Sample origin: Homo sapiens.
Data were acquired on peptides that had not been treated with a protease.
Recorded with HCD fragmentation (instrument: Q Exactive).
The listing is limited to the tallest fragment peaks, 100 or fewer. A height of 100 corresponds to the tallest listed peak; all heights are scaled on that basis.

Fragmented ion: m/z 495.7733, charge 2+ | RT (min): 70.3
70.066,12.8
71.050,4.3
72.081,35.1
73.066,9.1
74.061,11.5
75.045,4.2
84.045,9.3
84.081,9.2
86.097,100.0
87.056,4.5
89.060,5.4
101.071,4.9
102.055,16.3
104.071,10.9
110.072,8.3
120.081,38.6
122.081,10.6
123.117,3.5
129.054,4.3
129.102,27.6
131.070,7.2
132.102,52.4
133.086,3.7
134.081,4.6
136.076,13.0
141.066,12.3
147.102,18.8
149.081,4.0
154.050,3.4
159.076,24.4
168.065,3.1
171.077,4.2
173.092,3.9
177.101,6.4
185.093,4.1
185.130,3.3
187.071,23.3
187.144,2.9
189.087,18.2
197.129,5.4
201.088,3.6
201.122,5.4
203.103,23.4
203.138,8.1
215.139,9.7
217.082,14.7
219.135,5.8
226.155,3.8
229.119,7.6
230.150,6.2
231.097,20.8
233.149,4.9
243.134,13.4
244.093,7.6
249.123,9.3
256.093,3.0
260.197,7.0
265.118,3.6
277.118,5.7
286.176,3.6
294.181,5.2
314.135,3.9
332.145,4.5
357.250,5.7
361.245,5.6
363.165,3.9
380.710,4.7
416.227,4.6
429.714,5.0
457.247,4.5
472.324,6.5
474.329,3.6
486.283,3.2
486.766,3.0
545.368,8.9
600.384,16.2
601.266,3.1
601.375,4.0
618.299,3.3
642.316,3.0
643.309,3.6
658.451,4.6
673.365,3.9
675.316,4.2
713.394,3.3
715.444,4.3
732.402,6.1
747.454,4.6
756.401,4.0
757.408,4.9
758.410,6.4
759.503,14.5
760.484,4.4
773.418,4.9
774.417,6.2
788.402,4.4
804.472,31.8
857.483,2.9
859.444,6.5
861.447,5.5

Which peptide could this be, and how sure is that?
- GEGFQRLAL (99%)

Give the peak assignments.
imm L/I	86.097
y(1)	132.102
imm F	120.081
y(7)	804.472
a(2)	159.076
b(2)	187.071
imm E	102.055
y(5)	600.384
imm E-H2O	84.045
y(2)	203.138
b(3)	244.093
y(4)	472.324
b(8)	859.444
imm Q	101.071
y(6)	747.454
b(7)	788.402
b(6)	675.316
y(2)-H2O	185.130
precursor-H2O^2+	486.766